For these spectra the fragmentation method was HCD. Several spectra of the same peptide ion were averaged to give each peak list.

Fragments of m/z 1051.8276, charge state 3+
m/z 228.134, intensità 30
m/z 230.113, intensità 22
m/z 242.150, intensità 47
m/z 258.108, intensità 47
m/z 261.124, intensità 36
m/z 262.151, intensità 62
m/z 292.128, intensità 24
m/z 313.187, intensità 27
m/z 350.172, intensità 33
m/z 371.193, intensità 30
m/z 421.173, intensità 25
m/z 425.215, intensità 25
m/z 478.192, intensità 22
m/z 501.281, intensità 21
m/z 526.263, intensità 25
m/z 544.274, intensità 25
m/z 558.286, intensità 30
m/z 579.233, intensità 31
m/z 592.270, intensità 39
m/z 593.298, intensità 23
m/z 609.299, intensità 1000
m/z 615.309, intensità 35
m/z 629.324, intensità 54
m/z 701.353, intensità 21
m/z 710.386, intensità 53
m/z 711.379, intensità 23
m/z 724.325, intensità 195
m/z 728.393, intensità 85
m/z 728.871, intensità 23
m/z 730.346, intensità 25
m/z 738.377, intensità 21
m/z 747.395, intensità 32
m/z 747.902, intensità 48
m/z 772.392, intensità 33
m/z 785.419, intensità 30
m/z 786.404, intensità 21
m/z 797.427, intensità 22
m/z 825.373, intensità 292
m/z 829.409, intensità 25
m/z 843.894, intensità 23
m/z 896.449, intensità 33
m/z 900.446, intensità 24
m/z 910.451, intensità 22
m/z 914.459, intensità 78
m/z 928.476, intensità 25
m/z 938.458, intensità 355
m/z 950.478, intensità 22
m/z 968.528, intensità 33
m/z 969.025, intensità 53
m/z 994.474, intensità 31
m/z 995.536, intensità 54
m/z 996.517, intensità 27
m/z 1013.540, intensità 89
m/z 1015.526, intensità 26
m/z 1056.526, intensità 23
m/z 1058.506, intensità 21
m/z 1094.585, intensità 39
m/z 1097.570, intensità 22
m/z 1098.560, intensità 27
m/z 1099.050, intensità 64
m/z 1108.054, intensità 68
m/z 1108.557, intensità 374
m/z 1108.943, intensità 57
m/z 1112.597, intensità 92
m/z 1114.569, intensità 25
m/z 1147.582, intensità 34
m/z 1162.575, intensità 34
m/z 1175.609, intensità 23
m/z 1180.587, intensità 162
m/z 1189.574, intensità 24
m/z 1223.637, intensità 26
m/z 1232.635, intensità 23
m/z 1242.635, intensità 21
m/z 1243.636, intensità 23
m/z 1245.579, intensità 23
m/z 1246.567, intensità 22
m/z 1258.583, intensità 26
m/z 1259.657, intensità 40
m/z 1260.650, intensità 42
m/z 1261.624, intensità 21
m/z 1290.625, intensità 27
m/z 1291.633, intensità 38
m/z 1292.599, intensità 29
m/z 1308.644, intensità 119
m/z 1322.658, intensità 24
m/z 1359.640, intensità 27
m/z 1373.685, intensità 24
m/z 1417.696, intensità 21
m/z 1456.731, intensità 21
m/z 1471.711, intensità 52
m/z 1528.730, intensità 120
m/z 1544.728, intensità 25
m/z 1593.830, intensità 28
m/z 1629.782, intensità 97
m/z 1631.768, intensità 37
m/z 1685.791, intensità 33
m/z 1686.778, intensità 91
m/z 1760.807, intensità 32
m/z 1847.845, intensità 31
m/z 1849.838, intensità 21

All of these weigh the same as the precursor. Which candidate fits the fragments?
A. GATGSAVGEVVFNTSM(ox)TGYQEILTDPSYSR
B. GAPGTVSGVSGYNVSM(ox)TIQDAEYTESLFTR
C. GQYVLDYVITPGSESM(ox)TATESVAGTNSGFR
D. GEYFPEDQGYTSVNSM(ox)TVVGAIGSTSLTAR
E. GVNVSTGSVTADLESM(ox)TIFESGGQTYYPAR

A, which is GATGSAVGEVVFNTSM(ox)TGYQEILTDPSYSR.

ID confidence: 99%
Peak identities:
228.134: AVG internal
230.113: b3
258.108: QE internal
262.151: y2
292.128: YQ internal
371.193: QEI internal
421.173: YQE internal
425.215: y3
478.192: GYQE internal
544.274: b7
592.270: y5-NH3
609.299: y5
724.325: y6
730.346: b9
825.373: y7
829.409: b10
910.451: b11-H2O
928.476: b11
938.458: y8
1162.575: y10-H2O
1180.587: y10
1189.574: b13
1290.625: b14
1291.633: y11-NH3
1308.644: y11
1359.640: b15-H2O
1471.711: y12
1528.730: y13
1629.782: y14